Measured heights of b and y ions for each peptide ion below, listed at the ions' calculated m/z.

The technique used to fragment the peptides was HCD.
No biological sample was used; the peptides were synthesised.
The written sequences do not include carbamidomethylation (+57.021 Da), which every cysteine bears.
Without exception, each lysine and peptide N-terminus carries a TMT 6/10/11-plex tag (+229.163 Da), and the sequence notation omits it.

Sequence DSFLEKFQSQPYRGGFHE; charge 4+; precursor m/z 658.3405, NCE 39
148.060 | 23 [y1]
285.119 | 40 [y2]
345.197 | 45 [b1]
432.229 | 29 [b2]
481.728 | 5 [y8²⁺]
546.231 | 6 [y5]
579.298 | 74 [b3]
589.845 | 100 [b6²⁺]
663.379 | 38 [b7²⁺]
692.382 | 34 [b4]
695.711 | 9 [b13³⁺]
702.332 | 5 [y6]
714.718 | 8 [b14³⁺]
727.408 | 30 [b8²⁺]
733.725 | 45 [b15³⁺]
762.722 | 3 [y17³⁺]
770.924 | 17 [b9²⁺]
782.748 | 32 [b16³⁺]
821.424 | 37 [b5]
834.953 | 25 [b10²⁺]
962.448 | 43 [y8]
1100.084 | 5 [b15²⁺]
1177.538 | 9 [y10]

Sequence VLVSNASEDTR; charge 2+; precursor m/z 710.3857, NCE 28
175.119 | 4 [y1]
276.167 | 100 [y2]
329.239 | 17 [b1]
391.194 | 4 [y3]
442.323 | 10 [b2]
541.391 | 9 [b3]
628.423 | 3 [b4]
678.305 | 1 [y6]
742.466 | 2 [b5]
792.348 | 2 [y7]
813.503 | 3 [b6]
879.380 | 6 [y8]
978.449 | 5 [y9]
1029.578 | 2 [b8]
1091.533 | 8 [y10]
1144.605 | 38 [b9]

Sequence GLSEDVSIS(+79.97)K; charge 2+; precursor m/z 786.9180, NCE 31
287.192 | 27 [b1]
376.276 | 31 [y1]
400.276 | 25 [b2]
487.308 | 15 [b3]
616.350 | 17 [b4]
731.377 | 100 [b5]
830.446 | 24 [b6]
842.459 | 2 [y5]
917.478 | 23 [b7]
1030.562 | 7 [b8]

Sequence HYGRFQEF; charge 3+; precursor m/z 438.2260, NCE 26
166.086 | 44 [y1]
184.118 | 13 [b1²⁺]
265.650 | 2 [b2²⁺]
294.161 | 1 [b3²⁺]
295.129 | 2 [y2]
367.229 | 34 [b1]
372.211 | 13 [b4²⁺]
445.745 | 11 [b5²⁺]
509.775 | 74 [b6²⁺]
530.292 | 2 [b2]
574.296 | 100 [b7²⁺]
783.378 | 11 [y6]
946.442 | 7 [y7]

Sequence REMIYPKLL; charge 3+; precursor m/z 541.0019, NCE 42
132.102 | 7 [y1]
193.639 | 14 [b1²⁺]
245.186 | 11 [y2]
258.161 | 51 [b2²⁺]
323.681 | 64 [b3²⁺]
350.252 | 6 [y4²⁺]
380.223 | 35 [b4²⁺]
461.755 | 39 [b5²⁺]
510.281 | 16 [b6²⁺]
515.314 | 8 [b2]
602.444 | 34 [y3]
618.367 | 20 [y8²⁺]
646.354 | 31 [b3]
688.910 | 13 [b7²⁺]
699.497 | 100 [y4]
759.438 | 34 [b4]
862.560 | 13 [y5]
922.502 | 28 [b5]

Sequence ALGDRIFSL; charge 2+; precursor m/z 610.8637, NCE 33
219.134 | 75 [y2]
301.207 | 75 [b1]
371.724 | 100 [b5²⁺]
414.291 | 25 [b2]
501.800 | 50 [b7²⁺]
545.316 | 75 [b8²⁺]
586.340 | 75 [b4]
635.388 | 50 [y5]

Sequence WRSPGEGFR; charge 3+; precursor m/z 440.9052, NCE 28
175.119 | 58 [y1]
286.679 | 86 [b2²⁺]
322.187 | 8 [y2]
330.195 | 27 [b3²⁺]
331.666 | 46 [y6²⁺]
375.182 | 3 [y7²⁺]
379.209 | 69 [y3]
407.232 | 7 [b5²⁺]
416.250 | 24 [b1]
453.233 | 9 [y8²⁺]
471.753 | 38 [b6²⁺]
500.264 | 73 [b7²⁺]
508.251 | 29 [y4]
565.273 | 95 [y5]
572.351 | 3 [b2]
573.798 | 43 [b8²⁺]
662.326 | 100 [y6]
749.358 | 39 [y7]
942.500 | 2 [b6]
999.521 | 10 [b7]

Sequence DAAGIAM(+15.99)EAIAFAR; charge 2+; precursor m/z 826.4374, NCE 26
175.119 | 52 [y1]
246.156 | 12 [y2]
345.197 | 100 [b1]
393.224 | 14 [y3]
416.234 | 61 [b2]
464.262 | 24 [y4]
487.271 | 76 [b3]
544.293 | 40 [b4]
577.346 | 9 [y5]
648.383 | 57 [y6]
657.377 | 81 [b5]
728.414 | 37 [b6]
777.425 | 15 [y7]
875.449 | 9 [b7]
924.461 | 19 [y8]
995.498 | 53 [y9]
1004.492 | 33 [b8]
1075.529 | 20 [b9]
1108.582 | 13 [y10]
1165.603 | 44 [y11]
1188.613 | 27 [b10]
1236.641 | 31 [y12]
1259.650 | 19 [b11]
1307.678 | 48 [y13]
1406.719 | 10 [b12]

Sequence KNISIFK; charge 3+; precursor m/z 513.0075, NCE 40
294.218 | 22 [b1²⁺]
351.239 | 49 [b2²⁺]
376.276 | 89 [y1]
407.781 | 34 [b3²⁺]
451.297 | 100 [b4²⁺]
507.839 | 27 [b5²⁺]
523.344 | 79 [y2]
587.428 | 10 [b1]
636.428 | 29 [y3]
701.471 | 19 [b2]
723.460 | 64 [y4]
814.555 | 11 [b3]
836.544 | 8 [y5]
901.587 | 22 [b4]
950.587 | 26 [y6]
1014.671 | 10 [b5]

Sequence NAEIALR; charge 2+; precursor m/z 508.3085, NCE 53
175.119 | 95 [y1]
288.203 | 7 [y2]
344.213 | 50 [b1]
359.240 | 8 [y3]
415.250 | 57 [b2]
472.324 | 9 [y4]
544.293 | 100 [b3]
601.367 | 1 [y5]
657.377 | 10 [b4]
672.404 | 1 [y6]
728.414 | 1 [b5]